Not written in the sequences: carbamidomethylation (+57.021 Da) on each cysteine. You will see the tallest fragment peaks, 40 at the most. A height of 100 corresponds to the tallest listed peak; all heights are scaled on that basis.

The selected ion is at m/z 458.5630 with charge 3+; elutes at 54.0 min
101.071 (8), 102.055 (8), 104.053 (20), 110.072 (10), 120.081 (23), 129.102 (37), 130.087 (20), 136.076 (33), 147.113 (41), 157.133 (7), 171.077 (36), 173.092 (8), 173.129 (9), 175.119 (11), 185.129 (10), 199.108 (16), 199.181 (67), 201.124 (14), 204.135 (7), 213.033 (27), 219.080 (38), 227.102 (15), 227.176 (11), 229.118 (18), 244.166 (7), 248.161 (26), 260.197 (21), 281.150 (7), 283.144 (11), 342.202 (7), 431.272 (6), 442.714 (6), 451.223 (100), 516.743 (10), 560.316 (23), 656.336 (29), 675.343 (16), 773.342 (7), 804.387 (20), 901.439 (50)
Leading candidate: LLDMPEDERQK, high
Modified residues: none
Calculated mass: 1372.6657 Da
Mass error: +1.1 ppm
Share of listed intensity explained: 61%
Cleavages seen: 8 of 10
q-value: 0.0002
Source protein: Obg-like ATPase 1 (ola-1, P91917)
Taxon: Caenorhabditis elegans
Precursor neutral mass: 1372.667 Da
Residues whose order the peaks leave open: R9-Q10
Fragment matches:
ion	m/z
imm Q	101.071
imm E	102.055
imm M	104.053
y1-H2O	129.102
y1-NH3	130.087
y1	147.113
PE-CO internal	199.108
a2	199.181
LD-CO internal	201.124
PE internal	227.102
b2	227.176
LD internal	229.118
b3	342.202
y3	431.272
y7-NH3^2	442.714
y7^2	451.223
y8^2	516.743
y4	560.316
y5	675.343
y6	804.387
y7	901.439

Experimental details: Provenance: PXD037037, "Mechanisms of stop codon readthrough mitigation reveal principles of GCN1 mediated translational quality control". Species in the dataset: Caenorhabditis elegans and Homo sapiens. For digestion, trypsin was used. How were the spectra acquired? On Q Exactive HF, using HCD.